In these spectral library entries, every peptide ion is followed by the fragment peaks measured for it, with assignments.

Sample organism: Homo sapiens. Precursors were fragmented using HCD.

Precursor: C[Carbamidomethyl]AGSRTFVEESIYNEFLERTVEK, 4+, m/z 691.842
120.082/100 [imm(F)]  845.094/99 [y(21) 3+]  147.114/76 [y(1)]  204.081/74 [a(2)]
714.366/73 [y(11) 2+]  136.076/73 [imm(Y)]  814.424/53 [y(13) 2+]  687.339/50 [parent-H2O 4+]
199.181/46  129.103/43 [y(1)-H2O]  943.966/42 [y(15) 2+ isotope]  879.436/39
102.056/39 [imm(E)]  869.111/37  780.352/35 [b(7)]  133.043/35 [a(1)]
633.335/34 [y(10) 2+ isotope]  687.582/34 [parent-NH3 4+]  130.087/32 [y(1)-NH3]  632.832/31 [y(10) 2+]
227.176/31  603.765/30 [b(11)-H2O 2+]  880.422/30  878.942/30 [y(14) 2+]
943.459/29 [y(15) 2+]  760.378/28  215.140/24  376.680/24
923.943/24  771.405/24 [y(12) 2+ isotope]  201.124/23 [int(SI)]  276.157/22 [y(2)]
993.491/22  654.350/22  839.423/22  390.676/22 [b(7) 2+]
851.417/21  187.145/21  173.129/20 [int(SI-CO)]  874.497/20 [y(7)]
710.343/20  259.094/19 [int(EE)]  901.502/19  426.213/18
232.077/18 [b(2)]  770.904/18 [y(12) 2+]  219.150/18  234.146/18
240.100/17  702.331/17  244.167/16  190.054/12
233.165/12  229.119/11 [int(VE)]  1150.607/11 [y(9)]  795.402/11
759.877/11  681.984/11  795.893/10  141.066/10
187.054/10  849.417/10  101.072/10  907.436/10
P(correct): 0.99

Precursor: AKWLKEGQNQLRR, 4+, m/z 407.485
129.102/100  564.815/60 [y(9) 2+]  500.767/58 [y(8) 2+]  436.246/36 [y(7) 2+]
476.599/34 [y(11) 3+]  621.357/30 [y(10) 2+]  301.140/26  129.052/22
159.091/20 [imm(W)]  272.175/18 [int(WL-CO)]  175.119/14 [y(1)]  461.590/10
714.397/10 [y(11) 2+]  491.766/10 [y(8)-H2O 2+]  255.148/9  570.814/8
519.298/8 [y(12) 3+]  389.979/8 [y(12) 4+ isotope]  200.141/7 [b(2)]  389.725/7 [y(12) 4+]
385.724/7  130.065/7  147.112/7  170.060/7
385.470/6  251.149/6  556.302/6 [y(9)-NH3 2+]  120.081/6
627.358/5  470.926/5  386.217/5 [b(3)]  130.086/5
371.202/5  612.842/5 [y(10)-NH3 2+]  110.071/5  644.354/5
171.113/4  132.080/4  492.261/4  143.117/4
375.203/4  183.113/4 [b(2)-NH3]  487.301/4  333.840/4
513.625/4  377.212/4  516.285/4  234.124/4
376.880/2 [y(9) 3+]  187.088/2  146.060/2  416.260/2
627.847/2  403.227/2 [parent-NH3 4+]  515.281/2  403.478/2 [parent-NH3 4+ isotope]
466.256/2  540.799/2  158.060/2  300.170/2 [int(WL)]
381.214/2  343.705/2 [y(5) 2+]  604.330/2  136.076/2
P(correct): 0.99

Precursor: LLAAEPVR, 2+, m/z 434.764
642.353/100 [y(6)]  199.179/72 [a(2)]  371.238/33 [y(3)]  136.075/31
227.174/25 [b(2)]  571.316/25 [y(5)]  175.118/18 [y(1)]  354.211/14 [y(3)-NH3]
249.158/14  500.279/9 [y(4)]  755.438/8 [y(7)]  593.301/8
129.102/8  110.071/7  631.290/7  756.452/6
548.242/5  169.132/4 [int(PV-CO)]  743.438/4  298.211/4 [b(3)]
119.048/4  661.327/3  258.144/3  185.128/3 [int(LA)]
356.143/3  227.101/3 [int(EP)]  143.081/3 [int(AA)]  540.329/3
197.127/3 [int(PV)]  120.081/3  130.086/3  251.148/3
482.269/3 [y(4)-H2O]  115.086/3 [int(AA-CO)]  157.133/3 [int(LA-CO)]  539.329/3
147.112/2  199.107/2 [int(EP-CO)]  316.147/2  210.949/2
625.327/2 [y(6)-NH3]  255.143/2  411.184/2  534.235/2
277.153/1 [y(5)-H2O 2+]  418.203/1  512.748/1  298.102/1
221.127/1  214.154/1  485.186/1  223.154/1
256.163/1 [int(LAA)]  158.092/1 [y(1)-NH3]  483.264/1  185.163/1
270.144/1  184.059/1
P(correct): 0.99

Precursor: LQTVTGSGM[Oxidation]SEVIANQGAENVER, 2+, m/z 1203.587
1087.514/100 [y(10)]  1200.600/56 [y(11)]  1016.477/49 [y(9)]  774.373/41 [y(7)]
343.197/33 [b(3)]  175.119/33 [y(1)]  242.150/31 [b(2)]  325.188/30 [b(3)-H2O]
902.435/26 [y(8)]  517.274/24 [y(4)]  304.161/22 [y(2)]  1299.663/21 [y(12)]
646.318/21 [y(5)]  1864.860/20  424.254/19 [b(4)-H2O]  1136.048/17
1863.817/16 [y(18)]  1089.509/16 [b(11)-H2O]  1515.719/15 [y(14)]  1206.564/14 [b(12)]
1194.567/13 [parent-H2O 2+]  1032.467/13 [y(20) 2+]  717.352/13 [y(6)]  403.230/13 [y(3)]
1428.700/13 [y(13)]  1319.642/12 [b(13)]  1115.530/12  1719.771/11 [y(16)]
982.950/11 [y(19) 2+]  525.302/11 [b(5)-H2O]  1806.813/10 [y(17)]  1964.863/10 [y(19)]
442.272/7 [b(4)]  1171.558/6  873.413/6 [b(9)-H2O]  1186.559/6
131.118/6  451.661/6  543.315/5 [b(5)]  1107.509/5 [b(11)]
594.283/5  1865.817/5  1031.460/5  765.308/5
1188.542/5 [b(12)-H2O]  1662.760/4 [y(15)]  932.419/4 [y(18) 2+]  1207.551/4
201.123/4 [int(TV)]  1655.788/4 [y(16)-CH4SO]  302.168/4  1083.506/4
1018.497/4  1189.566/4  687.362/4 [b(7)]  778.361/4
686.337/4  1134.491/4  669.352/4 [b(7)-H2O]  1185.573/4
1184.567/4  1060.488/4  891.430/4 [b(9)]  878.386/4
P(correct): 0.99